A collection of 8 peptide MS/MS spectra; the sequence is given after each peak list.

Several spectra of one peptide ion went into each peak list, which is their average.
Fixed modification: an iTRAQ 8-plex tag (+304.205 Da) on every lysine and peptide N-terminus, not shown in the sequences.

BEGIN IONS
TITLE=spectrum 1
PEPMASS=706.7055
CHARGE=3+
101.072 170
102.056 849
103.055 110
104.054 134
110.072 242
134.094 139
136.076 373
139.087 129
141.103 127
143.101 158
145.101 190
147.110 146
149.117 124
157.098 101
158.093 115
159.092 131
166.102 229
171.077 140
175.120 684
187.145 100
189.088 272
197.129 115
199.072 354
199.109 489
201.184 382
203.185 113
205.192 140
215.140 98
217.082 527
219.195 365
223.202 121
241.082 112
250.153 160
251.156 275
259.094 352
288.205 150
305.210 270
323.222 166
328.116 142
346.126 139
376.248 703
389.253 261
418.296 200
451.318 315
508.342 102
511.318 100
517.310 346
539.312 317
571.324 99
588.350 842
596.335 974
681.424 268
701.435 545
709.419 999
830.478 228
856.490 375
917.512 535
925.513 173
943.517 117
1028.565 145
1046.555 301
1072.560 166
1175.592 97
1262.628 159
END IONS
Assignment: AYGLFSEESELAQTLR (firm, 99%)
Annotation:
101.072 Q immonium
102.056 E immonium
136.076 Y immonium
158.093 y1-NH3
175.120 y1
187.145 internal TL-CO
189.088 internal SE-CO
197.129 internal TL-H2O
199.072 internal SE-H2O
215.140 internal TL
217.082 internal SE
241.082 internal EE-H2O
250.153 y4-H2O^2
259.094 internal EE
288.205 y2
305.210 tag ion
328.116 internal SEE-H2O
346.126 internal SEE
376.248 b1
389.253 y3
511.318 a2
517.310 y4
539.312 b2
571.324 y5-NH3
588.350 y5
596.335 b3
681.424 a4
701.435 y6
709.419 b4
830.478 y7
856.490 b5
917.512 y8
925.513 b6-H2O
943.517 b6
1046.555 y9
1072.560 b7
1175.592 y10
1262.628 y11

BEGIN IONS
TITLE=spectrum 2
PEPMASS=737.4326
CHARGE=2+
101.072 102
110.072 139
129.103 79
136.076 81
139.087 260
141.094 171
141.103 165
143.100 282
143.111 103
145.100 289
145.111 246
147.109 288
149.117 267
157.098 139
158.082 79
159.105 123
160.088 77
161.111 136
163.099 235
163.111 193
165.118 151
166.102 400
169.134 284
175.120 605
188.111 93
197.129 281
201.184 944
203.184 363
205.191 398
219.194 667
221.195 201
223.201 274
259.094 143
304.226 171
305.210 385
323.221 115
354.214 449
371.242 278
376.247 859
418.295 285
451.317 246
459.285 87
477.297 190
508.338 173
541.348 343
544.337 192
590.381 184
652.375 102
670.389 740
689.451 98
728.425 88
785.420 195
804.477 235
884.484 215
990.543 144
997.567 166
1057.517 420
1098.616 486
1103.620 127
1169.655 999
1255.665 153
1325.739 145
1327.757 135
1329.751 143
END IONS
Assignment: ATLVDEGIPVR (firm, 99%)
Annotation:
175.120 y1
305.210 tag ion
354.214 y3-NH3
371.242 y3
376.247 b1
459.285 b2-H2O
477.297 b2
541.348 y5
590.381 b3
652.375 y6-H2O
670.389 y6
689.451 b4
728.425 precursor-H2O^2
785.420 y7
804.477 b5
884.484 y8
990.543 b7
997.567 y9
1098.616 y10
1103.620 b8

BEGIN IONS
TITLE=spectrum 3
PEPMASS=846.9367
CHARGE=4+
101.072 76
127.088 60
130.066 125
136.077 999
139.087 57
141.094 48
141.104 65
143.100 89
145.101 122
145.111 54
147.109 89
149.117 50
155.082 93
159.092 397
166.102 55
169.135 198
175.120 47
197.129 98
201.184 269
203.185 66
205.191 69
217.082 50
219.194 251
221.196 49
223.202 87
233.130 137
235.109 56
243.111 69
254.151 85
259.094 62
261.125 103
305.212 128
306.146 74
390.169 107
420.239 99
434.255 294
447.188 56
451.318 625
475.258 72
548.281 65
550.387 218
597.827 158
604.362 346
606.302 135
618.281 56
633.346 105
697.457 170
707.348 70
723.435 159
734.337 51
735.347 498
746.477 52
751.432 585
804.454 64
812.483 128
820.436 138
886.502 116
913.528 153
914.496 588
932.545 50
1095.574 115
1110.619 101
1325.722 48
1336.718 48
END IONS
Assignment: EIGFYPVGTGPYELDTWNQTDFVK (good, 90%)
Annotation:
101.072 Q immonium
127.088 internal GP-CO
136.077 Y immonium
155.082 internal GP
159.092 W immonium
169.135 internal PV-CO
197.129 internal PV
217.082 internal DT
233.130 internal YP-CO
243.111 internal NQ
254.151 internal PVG
261.125 internal YP
305.212 tag ion
390.169 internal PYE
434.255 b1
447.188 internal GPYE
451.318 y1
550.387 y2
604.362 b3
618.281 internal PYELD
697.457 y3
723.435 a4
751.432 b4
812.483 y4
886.502 a5
913.528 y5
914.496 b5
1110.619 b7
1325.722 b10

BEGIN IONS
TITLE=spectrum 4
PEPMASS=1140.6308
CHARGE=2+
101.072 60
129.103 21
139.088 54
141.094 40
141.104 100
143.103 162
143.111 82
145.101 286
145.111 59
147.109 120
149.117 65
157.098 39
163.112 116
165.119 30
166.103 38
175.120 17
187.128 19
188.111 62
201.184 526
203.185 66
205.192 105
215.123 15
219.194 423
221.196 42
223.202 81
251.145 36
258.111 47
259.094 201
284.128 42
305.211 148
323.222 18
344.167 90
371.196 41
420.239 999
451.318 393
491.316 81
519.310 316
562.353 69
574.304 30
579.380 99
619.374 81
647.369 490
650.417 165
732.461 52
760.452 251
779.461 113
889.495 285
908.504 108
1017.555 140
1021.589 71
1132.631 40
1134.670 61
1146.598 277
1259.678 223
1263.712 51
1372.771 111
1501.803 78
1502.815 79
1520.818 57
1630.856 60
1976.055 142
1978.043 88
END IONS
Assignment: DVQLEQELLEEAQK (firm, 99%)
Annotation:
101.072 Q immonium
258.111 internal EQ
259.094 internal EE
305.211 tag ion
371.196 internal QLE
420.239 b1
451.318 y1
491.316 a2
519.310 b2
562.353 y2-NH3
579.380 y2
619.374 a3
647.369 b3
650.417 y3
732.461 a4
760.452 b4
779.461 y4
889.495 b5
908.504 y5
1017.555 b6
1021.589 y6
1134.670 y7
1146.598 b7
1259.678 b8
1263.712 y8
1372.771 b9
1501.803 b10
1502.815 y10-H2O
1520.818 y10
1630.856 b11

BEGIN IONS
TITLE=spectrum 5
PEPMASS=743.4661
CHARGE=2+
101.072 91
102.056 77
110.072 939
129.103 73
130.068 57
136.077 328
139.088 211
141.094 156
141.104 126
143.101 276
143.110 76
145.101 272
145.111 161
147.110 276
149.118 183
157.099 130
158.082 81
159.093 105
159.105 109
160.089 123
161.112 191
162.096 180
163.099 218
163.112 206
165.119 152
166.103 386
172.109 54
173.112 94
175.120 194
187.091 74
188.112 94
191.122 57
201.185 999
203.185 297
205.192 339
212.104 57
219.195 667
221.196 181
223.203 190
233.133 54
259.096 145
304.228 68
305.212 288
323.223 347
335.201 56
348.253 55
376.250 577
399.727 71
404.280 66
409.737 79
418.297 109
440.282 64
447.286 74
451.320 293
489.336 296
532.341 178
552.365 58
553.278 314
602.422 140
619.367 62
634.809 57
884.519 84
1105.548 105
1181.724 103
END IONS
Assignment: AIIFANTK (good, 90%)
Annotation:
305.212 tag ion
348.253 a1
376.250 b1
451.320 y1
489.336 b2
552.365 y2
602.422 b3
884.519 y5

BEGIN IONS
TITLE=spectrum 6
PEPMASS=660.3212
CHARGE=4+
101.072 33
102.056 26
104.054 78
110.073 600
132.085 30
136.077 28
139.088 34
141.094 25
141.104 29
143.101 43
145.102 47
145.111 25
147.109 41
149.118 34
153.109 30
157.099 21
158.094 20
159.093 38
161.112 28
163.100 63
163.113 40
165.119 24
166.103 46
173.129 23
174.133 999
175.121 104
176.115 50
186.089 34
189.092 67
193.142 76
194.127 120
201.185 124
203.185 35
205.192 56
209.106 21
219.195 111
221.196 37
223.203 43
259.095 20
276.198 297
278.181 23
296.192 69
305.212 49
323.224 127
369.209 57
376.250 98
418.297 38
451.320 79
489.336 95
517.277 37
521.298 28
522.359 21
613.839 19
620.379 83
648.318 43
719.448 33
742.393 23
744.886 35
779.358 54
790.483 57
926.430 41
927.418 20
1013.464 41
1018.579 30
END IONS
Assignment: AIMVAHNANFDHSFMMAAAER (firm, 99%)
Annotation:
102.056 E immonium
104.054 M immonium
110.073 H immonium
158.094 y1-NH3
175.121 y1
305.212 tag ion
376.250 b1
489.336 b2
517.277 y5
521.298 b7^2
613.839 b9^2
620.379 b3
648.318 y6
719.448 b4
744.886 b11^2
779.358 y7
790.483 b5
926.430 y8
927.418 y8 iso1
1013.464 y9

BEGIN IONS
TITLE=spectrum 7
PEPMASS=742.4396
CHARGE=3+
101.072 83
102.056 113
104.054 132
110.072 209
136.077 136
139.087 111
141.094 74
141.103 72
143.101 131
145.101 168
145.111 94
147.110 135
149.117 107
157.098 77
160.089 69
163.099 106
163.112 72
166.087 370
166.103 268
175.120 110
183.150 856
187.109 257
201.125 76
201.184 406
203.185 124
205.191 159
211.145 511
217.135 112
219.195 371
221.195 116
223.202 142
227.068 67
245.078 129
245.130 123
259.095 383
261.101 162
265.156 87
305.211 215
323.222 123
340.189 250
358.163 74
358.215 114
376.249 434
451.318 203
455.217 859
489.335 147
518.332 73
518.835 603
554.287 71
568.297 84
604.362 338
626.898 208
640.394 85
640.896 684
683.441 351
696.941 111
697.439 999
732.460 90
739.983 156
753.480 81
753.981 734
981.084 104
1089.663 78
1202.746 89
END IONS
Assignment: AIDKPFLLPIEDVF (firm, 99%)
Annotation:
102.056 E immonium
166.087 y1
265.156 y2
305.211 tag ion
340.189 internal PIE
358.163 internal IED
358.215 internal PFL
376.249 b1
455.217 internal PIED
489.335 b2
518.835 b4^2
554.287 internal PIEDV
604.362 b3
640.896 b6^2
697.439 b7^2
753.981 b8^2
981.084 b12^2

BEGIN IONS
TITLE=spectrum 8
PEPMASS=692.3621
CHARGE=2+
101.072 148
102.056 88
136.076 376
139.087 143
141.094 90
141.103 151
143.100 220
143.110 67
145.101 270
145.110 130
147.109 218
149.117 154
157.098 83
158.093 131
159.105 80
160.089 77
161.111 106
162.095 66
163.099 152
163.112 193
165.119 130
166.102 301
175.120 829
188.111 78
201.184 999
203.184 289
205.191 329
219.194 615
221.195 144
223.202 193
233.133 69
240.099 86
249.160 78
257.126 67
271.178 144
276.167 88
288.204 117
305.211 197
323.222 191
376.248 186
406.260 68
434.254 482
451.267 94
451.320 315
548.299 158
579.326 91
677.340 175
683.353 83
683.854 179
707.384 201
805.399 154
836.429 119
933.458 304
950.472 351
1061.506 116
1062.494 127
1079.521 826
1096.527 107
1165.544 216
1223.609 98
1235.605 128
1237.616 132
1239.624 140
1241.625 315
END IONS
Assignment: ENEQQYIR (firm, 99%)
Annotation:
101.072 Q immonium
102.056 E immonium
136.076 Y immonium
158.093 y1-NH3
175.120 y1
271.178 y2-NH3
288.204 y2
305.211 tag ion
406.260 a1
434.254 b1
451.267 y3
548.299 b2
579.326 y4
677.340 b3
683.353 precursor-H2O^2
683.854 precursor-NH3^2
707.384 y5
805.399 b4
836.429 y6
933.458 b5
950.472 y7
1096.527 b6

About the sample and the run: Material from Escherichia coli was analysed. The peptide ions were fragmented by HCD.